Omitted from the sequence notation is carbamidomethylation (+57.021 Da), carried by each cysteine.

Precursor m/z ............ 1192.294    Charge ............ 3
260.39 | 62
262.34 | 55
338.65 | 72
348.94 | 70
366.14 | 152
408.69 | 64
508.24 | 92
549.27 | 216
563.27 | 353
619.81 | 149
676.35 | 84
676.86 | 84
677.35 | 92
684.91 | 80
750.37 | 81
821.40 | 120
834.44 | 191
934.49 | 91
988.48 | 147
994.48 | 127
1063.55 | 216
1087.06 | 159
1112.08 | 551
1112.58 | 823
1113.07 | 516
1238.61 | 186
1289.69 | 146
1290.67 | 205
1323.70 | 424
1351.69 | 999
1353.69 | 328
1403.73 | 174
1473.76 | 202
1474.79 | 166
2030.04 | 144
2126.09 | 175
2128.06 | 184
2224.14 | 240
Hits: {"SGNTFRPEVHLLPPPSEELALN[Deamidated]ELVTLTCLAR": 0.45, "SGNTFRPEVHLLPPPSEELALNELVTLTCLAR picked at isotope +1": 0.15}
The 1 Da shift has two readings: isotope or deamidation.
Assignments (top candidate): 834.44: y7+; 1290.67: y11+; 1403.73: y12+; 1474.79: y13+; 2030.04: y18+; 2224.14: y20+; 1112.58: y20++; 988.48: b9+; 563.27: b10++; 1238.61: b11+; 619.81: b11++; 1351.69: b12+; 676.35: b12++; 994.48: b18++; 1323.70: a12+; 676.86: b12++ isotope; 677.35: b12++ 2nd isotope

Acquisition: The sample was sourced from Homo sapiens. Sample conditions: material: saliva. Proteolysis: trypsin. Instrument and fragmentation method: Q Exactive, HCD.